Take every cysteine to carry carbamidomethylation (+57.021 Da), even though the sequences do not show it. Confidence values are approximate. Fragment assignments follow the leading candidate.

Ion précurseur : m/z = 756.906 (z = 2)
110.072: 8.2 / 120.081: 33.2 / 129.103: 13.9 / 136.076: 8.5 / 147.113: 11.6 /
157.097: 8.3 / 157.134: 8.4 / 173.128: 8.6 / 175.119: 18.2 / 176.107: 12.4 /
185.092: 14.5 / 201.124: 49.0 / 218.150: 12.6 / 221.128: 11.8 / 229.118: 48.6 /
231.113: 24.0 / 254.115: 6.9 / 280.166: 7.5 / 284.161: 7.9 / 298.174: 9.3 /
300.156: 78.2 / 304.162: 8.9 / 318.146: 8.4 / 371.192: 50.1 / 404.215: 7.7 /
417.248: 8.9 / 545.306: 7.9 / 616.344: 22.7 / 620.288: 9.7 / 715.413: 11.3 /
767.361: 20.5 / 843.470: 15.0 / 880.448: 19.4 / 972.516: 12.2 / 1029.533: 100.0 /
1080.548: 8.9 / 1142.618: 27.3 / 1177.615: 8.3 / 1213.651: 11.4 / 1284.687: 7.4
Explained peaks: 175.12 [y_1], 304.16 [y_2], 417.25 [y_3], 545.31 [y_4], 616.34 [y_5], 715.41 [y_6], 843.47 [y_7], 972.52 [y_8], 1029.53 [y_9], 1142.62 [y_10], 1213.65 [y_11], 1284.69 [y_12], 229.12 [b_2], 300.16 [b_3], 371.19 [b_4], 880.45 [b_9-NH3], 201.12 [a_2]
Peptide: DIAAIGEQVAQIER
Assignment confidence: 99%
Elemental formula: C64H109N19O23
Calculated monoisotopic mass: 1511.7944 Da
Explained intensity: 65%
Bond coverage: 12 of 13
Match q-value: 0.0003
Species: Caenorhabditis elegans
Observed mass: 1511.797 Da
Order taken from the database: D1-I2
Probably co-isolated: FTSPSILFTDADAK (2+, m/z 756.88): 147.11 [y_1], 218.15 [y_2], 404.22 [y_4], 620.29 [y_6], 767.36 [y_7], 1177.62 [y_11]

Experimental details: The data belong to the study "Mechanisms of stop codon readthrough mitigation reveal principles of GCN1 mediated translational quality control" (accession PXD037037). Species listed for the study: Caenorhabditis elegans and Homo sapiens. Cleaved with trypsin. Instrument: Q Exactive HF, HCD.